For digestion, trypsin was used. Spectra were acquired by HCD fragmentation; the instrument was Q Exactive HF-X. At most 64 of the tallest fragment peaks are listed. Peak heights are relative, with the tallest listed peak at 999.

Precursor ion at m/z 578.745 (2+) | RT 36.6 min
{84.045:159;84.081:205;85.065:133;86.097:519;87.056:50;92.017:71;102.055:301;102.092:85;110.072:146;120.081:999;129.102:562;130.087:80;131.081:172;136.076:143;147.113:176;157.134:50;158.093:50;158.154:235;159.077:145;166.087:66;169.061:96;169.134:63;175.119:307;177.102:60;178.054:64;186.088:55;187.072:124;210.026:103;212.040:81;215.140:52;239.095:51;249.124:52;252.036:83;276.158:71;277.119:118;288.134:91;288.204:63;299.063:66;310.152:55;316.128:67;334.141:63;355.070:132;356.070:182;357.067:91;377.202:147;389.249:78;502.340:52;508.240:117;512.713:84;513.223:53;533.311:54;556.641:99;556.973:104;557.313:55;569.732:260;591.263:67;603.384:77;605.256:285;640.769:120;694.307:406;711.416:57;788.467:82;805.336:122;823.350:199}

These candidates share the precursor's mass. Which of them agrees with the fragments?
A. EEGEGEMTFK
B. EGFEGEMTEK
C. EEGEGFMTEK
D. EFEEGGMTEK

B fits best.

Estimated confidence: near certain, 99%
Peak labels:
| m/z | ion |
|---|---|
| 147.113 | y1 |
| 276.158 | y2 |
| 377.202 | y3 |
| 508.240 | y4 |
| 694.307 | y6 |
| 823.350 | y7 |
| 187.072 | b2 |
| 334.141 | b3 |
| 129.102 | y1-H2O |
| 130.087 | y1-NH3 |
| 805.336 | y7-H2O |
| 169.061 | b2-H2O |
| 316.128 | b3-H2O |
| 102.055 | a1 |
| 159.077 | a2 |
| 569.732 | parent-H2O 2+ |
| 84.045 | E-H2O immonium |
| 84.081 | K-NH3 immonium |
| 120.081 | F immonium |